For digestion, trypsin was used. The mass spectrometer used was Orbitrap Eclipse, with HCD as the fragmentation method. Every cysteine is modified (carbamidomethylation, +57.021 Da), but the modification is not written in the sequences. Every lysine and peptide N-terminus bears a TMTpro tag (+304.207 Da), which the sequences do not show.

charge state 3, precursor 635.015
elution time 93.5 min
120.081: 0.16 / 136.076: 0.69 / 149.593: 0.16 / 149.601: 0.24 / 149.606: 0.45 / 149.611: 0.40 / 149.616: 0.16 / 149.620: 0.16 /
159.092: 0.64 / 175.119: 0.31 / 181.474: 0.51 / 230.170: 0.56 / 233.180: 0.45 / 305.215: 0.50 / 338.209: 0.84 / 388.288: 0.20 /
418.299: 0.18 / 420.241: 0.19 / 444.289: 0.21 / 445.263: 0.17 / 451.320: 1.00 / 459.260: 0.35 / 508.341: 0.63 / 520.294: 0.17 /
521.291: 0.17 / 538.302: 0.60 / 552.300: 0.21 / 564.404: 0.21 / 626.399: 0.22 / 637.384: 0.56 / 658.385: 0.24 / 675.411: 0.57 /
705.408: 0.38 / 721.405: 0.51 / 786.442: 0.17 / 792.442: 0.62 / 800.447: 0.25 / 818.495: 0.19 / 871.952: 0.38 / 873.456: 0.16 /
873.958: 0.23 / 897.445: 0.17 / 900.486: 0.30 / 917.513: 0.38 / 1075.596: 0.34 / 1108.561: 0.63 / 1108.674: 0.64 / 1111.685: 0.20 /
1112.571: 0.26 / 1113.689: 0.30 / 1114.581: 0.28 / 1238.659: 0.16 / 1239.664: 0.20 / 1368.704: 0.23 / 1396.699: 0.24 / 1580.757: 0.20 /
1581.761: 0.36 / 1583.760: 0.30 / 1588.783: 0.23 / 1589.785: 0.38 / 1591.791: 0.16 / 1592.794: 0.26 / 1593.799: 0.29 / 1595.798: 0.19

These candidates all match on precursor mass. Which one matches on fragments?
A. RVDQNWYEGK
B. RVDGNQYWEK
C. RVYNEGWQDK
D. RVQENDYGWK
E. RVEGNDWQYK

(A)

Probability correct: 99%
Explained peaks: 451.32 (y1 +K), 508.34 (y2 +G), 637.38 (y3 +E), 800.45 (y4 +Y), 675.41 (b3 +RVD), 338.21 (b3++), 917.51 (b5 +QN), 459.26 (b5++), 552.30 (b6++ +W), 658.39 (b3-NH3), 786.44 (b4-NH3), 900.49 (b5-NH3), 136.08 (Imm-Y), 159.09 (Imm-W), 305.22 (whole tag)